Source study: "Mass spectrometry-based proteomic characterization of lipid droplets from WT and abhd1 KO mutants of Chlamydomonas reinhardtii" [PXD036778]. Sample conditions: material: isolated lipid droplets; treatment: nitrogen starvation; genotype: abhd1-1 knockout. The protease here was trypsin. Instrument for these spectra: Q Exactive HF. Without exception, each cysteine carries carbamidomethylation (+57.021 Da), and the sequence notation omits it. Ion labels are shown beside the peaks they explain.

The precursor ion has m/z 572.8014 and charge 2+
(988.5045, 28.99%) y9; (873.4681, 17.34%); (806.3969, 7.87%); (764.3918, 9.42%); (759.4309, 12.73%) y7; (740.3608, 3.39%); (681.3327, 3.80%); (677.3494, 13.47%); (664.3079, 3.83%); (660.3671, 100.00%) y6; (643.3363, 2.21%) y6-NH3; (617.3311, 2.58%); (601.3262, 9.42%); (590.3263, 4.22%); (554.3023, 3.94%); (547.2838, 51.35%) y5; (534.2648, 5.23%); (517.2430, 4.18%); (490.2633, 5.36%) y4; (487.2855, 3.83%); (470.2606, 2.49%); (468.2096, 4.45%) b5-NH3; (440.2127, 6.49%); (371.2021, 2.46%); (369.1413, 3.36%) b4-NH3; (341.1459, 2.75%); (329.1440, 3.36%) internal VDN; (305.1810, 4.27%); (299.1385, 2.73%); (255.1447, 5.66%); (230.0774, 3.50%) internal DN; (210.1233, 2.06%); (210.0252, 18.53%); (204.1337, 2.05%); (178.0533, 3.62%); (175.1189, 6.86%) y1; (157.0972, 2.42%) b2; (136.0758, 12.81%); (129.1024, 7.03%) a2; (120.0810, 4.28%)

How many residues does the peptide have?
It contains 11 residues.

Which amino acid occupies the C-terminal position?
That is arginine (R).

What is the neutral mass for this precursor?
Subtract 1.00728 from the m/z and multiply the result by 2: 1143.588 Da.

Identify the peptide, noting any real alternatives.
GVDNVLGSVER 99%

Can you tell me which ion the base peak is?
What appears at m/z 660.3671 is y6, namely the last 6 residues (LGSVER), charge 1+.